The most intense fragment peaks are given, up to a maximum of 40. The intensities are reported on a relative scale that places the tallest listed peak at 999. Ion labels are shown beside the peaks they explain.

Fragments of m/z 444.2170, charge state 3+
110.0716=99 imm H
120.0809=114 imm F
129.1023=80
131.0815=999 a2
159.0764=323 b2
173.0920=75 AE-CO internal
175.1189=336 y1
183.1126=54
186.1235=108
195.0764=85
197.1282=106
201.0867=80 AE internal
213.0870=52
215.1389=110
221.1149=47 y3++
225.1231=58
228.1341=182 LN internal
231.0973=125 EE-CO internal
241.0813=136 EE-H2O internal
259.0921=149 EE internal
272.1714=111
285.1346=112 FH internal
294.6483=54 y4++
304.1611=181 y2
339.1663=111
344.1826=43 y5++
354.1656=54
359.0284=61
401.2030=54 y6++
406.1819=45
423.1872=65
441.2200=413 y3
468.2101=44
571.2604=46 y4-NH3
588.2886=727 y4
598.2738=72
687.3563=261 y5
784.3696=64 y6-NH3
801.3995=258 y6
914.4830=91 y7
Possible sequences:
* SAEELNVFHER, 0.99
Mods: none; Monoisotopic mass: 1329.6313 Da; Precursor error: -1.6 ppm; Matched intensity: 80%; Species: Homo sapiens; Observed mass: 1329.629 Da; Residues the ladder does not order: S1-A2

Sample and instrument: Source organism: Homo sapiens. Fragmentation used: HCD.